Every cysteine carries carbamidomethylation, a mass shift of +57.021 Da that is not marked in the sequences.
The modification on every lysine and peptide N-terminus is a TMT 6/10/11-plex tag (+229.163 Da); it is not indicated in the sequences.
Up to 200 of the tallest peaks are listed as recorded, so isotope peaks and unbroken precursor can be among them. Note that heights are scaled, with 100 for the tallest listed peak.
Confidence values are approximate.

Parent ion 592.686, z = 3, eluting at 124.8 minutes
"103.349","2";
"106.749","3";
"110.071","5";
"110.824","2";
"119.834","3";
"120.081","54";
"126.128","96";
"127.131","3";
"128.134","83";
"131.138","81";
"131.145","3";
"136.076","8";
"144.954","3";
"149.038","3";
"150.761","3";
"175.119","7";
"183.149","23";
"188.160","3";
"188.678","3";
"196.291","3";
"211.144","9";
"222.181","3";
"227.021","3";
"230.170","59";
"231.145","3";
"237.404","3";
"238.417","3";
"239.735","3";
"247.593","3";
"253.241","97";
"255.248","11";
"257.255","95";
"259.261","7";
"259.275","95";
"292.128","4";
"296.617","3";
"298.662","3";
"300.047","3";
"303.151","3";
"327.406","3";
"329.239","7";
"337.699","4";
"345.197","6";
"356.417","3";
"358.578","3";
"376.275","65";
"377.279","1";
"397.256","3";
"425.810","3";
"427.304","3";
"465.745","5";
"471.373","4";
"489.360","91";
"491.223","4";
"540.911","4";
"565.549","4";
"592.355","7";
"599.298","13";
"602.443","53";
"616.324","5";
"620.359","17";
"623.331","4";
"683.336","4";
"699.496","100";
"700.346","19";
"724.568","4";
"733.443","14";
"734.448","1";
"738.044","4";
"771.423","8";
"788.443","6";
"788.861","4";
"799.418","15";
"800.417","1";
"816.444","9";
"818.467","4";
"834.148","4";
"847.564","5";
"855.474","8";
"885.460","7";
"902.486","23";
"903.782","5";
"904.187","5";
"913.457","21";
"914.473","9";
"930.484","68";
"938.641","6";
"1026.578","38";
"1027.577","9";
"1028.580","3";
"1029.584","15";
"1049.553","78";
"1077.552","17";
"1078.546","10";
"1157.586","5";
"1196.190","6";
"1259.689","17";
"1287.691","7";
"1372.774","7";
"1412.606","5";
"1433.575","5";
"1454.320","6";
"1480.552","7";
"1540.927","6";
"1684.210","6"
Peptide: DRDTVNFPILK, 99%
Modifications: only the fixed ones; Calculated mass: 1775.0347 Da; Share of listed intensity explained: 58%; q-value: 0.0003; Stretches of unproven order: R2-D3, T4-V5
Explained peaks: 376.275 = y1, 489.360 = y2, 602.443 = y3, 699.496 = y4, 345.197 = b1, 616.324 = b3, 816.444 = b5, 930.484 = b6, 465.745 = b6^2+, 1077.552 = b7, 1287.691 = b9, 599.298 = b3-17, 700.346 = b4-17, 799.418 = b5-17, 913.457 = b6-17, 1157.586 = b8-17, 788.443 = a5, 902.486 = a6, 1049.553 = a7, 1259.689 = a9, 120.081 = immonium F, 230.170 = whole tag, 126.128 = tag reporter, 127.131 = tag reporter, 128.134 = tag reporter, 131.138 = tag reporter, 131.145 = tag reporter, 377.279 = y1 13C, 800.417 = b5-17 13C

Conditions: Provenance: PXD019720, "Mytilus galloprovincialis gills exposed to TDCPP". Species sampled: Mytilus galloprovincialis. Sample conditions: run type: fraction series; material: gills; mixed conditions: control, solvent control (acetone) and TDCPP 10 µg/L at 7 and 28 days; extract: high pH reversed-phase peptide fraction; fraction: fraction 6. Proteolytic enzyme: trypsin. Recorded on LTQ Orbitrap Elite.